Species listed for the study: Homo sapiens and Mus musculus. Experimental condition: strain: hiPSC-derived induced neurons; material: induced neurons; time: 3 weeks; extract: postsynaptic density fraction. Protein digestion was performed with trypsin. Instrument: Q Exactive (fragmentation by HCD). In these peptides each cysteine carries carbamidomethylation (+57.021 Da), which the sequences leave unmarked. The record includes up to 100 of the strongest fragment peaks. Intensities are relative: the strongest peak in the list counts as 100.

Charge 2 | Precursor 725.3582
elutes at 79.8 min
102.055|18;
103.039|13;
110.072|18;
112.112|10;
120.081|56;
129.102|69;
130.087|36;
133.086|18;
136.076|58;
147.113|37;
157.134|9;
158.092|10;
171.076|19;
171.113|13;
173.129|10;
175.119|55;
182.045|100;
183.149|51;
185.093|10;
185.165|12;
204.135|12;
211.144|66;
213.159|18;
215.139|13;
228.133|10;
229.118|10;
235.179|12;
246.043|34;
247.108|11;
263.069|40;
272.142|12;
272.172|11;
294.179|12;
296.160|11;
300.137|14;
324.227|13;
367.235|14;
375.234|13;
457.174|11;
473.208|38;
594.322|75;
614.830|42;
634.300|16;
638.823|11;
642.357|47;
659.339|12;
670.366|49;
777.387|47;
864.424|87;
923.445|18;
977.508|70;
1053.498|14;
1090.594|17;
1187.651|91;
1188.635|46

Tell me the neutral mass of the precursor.
The neutral mass is 1448.702 Da, from (m/z − 1.00728) × 2.

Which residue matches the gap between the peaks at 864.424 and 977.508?
The spacing comes out at 113.084. That corresponds to leucine or isoleucine (L/I), residue mass 113.084.

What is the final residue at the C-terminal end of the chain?
Arginine [R].

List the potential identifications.
DM[+15.9949]PLLSCLESLR
Probability correct: 99%

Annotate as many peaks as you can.
| m/z | ion |
|---|---|
| 102.055 | Imm-E |
| 158.092 | y1-NH3+ |
| 175.119 | y1+ |
| 263.069 | b2+ |
| 324.227 | internal-PLL |
| 375.234 | y3+ |
| 473.208 | b4+ |
| 594.322 | y10++ |
| 659.339 | y11-NH3++ |
| 777.387 | y6+ |
| 864.424 | y7+ |
| 977.508 | y8+ |
| 1090.594 | y9+ |
| 1187.651 | y10+ |

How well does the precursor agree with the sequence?
Calculation gives m/z 725.3574, hence an error of +1.0 ppm.